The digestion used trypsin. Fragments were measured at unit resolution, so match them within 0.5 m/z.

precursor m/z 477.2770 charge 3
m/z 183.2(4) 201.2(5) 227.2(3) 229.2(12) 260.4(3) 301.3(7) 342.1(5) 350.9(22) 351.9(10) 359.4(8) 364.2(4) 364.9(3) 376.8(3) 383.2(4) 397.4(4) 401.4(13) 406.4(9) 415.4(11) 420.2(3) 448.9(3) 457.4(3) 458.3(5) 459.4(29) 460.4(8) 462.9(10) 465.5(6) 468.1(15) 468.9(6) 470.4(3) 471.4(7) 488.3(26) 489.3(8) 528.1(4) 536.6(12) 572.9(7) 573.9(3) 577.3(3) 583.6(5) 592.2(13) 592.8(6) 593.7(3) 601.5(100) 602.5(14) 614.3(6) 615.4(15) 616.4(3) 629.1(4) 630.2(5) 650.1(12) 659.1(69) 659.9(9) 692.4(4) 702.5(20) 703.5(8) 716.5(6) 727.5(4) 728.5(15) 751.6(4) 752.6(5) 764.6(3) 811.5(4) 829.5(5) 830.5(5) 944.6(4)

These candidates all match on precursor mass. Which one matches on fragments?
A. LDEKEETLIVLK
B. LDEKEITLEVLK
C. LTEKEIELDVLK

The answer is LDEKEITLEVLK, option B. b and y ions matched to peaks: 8 for A, 17 for B and 9 for C.

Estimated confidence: 99%
Marked peaks: 201.2 (a2), 229.2 (b2), 260.4 (y2), 359.4 (y3), 364.9 (b6(2+)), 401.4 (y10(3+)), 406.4 (b7-H2O(2+)), 415.4 (b7(2+)), 462.9 (b8-H2O(2+)), 470.4 (y4-H2O), 488.3 (y4), 489.3 (y4+i), 536.6 (b9(2+)), 601.5 (y5), 602.5 (y5+i), 615.4 (b5), 616.4 (b5+i), 650.1 (y11-H2O(2+)), 659.1 (y11(2+)), 702.5 (y6), 703.5 (y6+i), 728.5 (b6), 811.5 (b7-H2O), 829.5 (b7), 944.6 (y8)